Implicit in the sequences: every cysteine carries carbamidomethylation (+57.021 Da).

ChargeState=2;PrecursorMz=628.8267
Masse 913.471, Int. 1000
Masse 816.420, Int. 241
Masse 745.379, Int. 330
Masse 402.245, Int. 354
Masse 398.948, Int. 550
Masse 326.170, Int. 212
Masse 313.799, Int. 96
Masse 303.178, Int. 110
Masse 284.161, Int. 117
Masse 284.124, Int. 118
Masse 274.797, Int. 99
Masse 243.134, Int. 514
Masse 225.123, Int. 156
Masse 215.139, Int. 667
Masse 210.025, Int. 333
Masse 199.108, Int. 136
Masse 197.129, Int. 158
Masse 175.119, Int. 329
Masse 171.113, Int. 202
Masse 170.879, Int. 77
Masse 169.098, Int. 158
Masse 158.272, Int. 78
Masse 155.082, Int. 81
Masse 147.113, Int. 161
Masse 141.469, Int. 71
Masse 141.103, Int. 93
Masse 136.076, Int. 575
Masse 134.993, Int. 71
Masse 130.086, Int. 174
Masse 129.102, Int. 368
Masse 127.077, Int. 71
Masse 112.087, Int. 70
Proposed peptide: ELTPADLDVQR, firm
Modified residues: none
Monoisotopic mass: 1255.6408 Da
Intensity explained: 60%
Bonds covered: 7 of 10
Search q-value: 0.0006
From protein: DNA topoisomerase 1 (topA, P34185)
Residues: 635-645
Taxon: Synechococcus elongatus
Explained peaks:
Masse 913.471, Int. 1000 y8
Masse 816.420, Int. 241 y7
Masse 745.379, Int. 330 y6
Masse 402.245, Int. 354 y3
Masse 398.948, Int. 550 unassigned
Masse 326.170, Int. 212 b3-18
Masse 313.799, Int. 96 unassigned
Masse 303.178, Int. 110 y2
Masse 284.161, Int. 117 unassigned
Masse 284.124, Int. 118 int. PAD
Masse 274.797, Int. 99 unassigned
Masse 243.134, Int. 514 b2
Masse 225.123, Int. 156 b2-18
Masse 215.139, Int. 667 a2
Masse 210.025, Int. 333 unassigned
Masse 199.108, Int. 136 int. TP
Masse 197.129, Int. 158 unassigned
Masse 175.119, Int. 329 y1
Masse 171.113, Int. 202 int. TP-28
Masse 170.879, Int. 77 unassigned
Masse 169.098, Int. 158 int. PA
Masse 158.272, Int. 78 unassigned
Masse 155.082, Int. 81 unassigned
Masse 147.113, Int. 161 unassigned
Masse 141.469, Int. 71 unassigned
Masse 141.103, Int. 93 int. PA-28
Masse 136.076, Int. 575 unassigned
Masse 134.993, Int. 71 unassigned
Masse 130.086, Int. 174 unassigned
Masse 129.102, Int. 368 unassigned
Masse 127.077, Int. 71 unassigned
Masse 112.087, Int. 70 R-17 immonium

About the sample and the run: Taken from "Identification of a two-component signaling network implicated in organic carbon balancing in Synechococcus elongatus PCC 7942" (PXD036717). The specimen is from Synechococcus elongatus PCC 7942 = FACHB-805. Recorded for this sample: strain: PCC 7942; material: cells; genotype: sucrose export strain (CscB-SPS); extract: streptavidin-enriched biotinylated proteins; comparison: NblS-APEX2 bait versus parent strain without fusion. Proteolytic enzyme: trypsin. Data acquired on Q Exactive. Where isotope peaks gave a fragment's charge, it was converted to its singly charged m/z.